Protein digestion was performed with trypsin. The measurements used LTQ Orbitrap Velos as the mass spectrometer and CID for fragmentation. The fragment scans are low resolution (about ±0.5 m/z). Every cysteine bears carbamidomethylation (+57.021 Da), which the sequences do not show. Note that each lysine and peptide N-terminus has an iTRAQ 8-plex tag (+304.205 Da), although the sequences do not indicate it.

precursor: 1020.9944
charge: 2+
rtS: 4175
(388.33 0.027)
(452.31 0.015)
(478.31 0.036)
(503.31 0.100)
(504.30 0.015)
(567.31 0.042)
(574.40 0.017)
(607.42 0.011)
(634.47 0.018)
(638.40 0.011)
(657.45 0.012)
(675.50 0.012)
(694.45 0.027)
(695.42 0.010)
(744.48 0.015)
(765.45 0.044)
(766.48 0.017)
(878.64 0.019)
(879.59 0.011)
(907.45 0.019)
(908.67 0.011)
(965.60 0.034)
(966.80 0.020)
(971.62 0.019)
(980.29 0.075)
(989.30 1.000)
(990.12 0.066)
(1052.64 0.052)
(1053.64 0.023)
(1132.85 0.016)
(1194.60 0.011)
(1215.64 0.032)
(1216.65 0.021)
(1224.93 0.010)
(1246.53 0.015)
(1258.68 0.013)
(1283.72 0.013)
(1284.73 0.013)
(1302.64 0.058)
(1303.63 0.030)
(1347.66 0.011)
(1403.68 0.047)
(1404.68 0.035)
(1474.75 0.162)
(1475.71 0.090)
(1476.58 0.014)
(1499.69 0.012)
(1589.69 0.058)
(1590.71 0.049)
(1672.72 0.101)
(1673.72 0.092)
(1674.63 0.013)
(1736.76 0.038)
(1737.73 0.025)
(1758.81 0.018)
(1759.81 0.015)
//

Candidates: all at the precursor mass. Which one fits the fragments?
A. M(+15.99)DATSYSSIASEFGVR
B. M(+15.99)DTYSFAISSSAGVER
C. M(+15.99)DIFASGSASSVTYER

A fits best.

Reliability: 99%
Assignments: 452.31 (b1); 478.31 (y4); 567.31 (b2); 694.45 (y6); 695.42 (y6 isotope); 765.45 (y7); 766.48 (y7 isotope); 965.60 (y9); 966.80 (y9 isotope); 989.30 (b6); 990.12 (b6 isotope); 1052.64 (y10); 1053.64 (y10 isotope); 1215.64 (y11); 1216.65 (y11 isotope); 1302.64 (y12); 1303.63 (y12 isotope); 1347.66 (b10); 1403.68 (y13); 1404.68 (y13 isotope); 1474.75 (y14); 1475.71 (y14 isotope); 1589.69 (y15); 1590.71 (y15 isotope)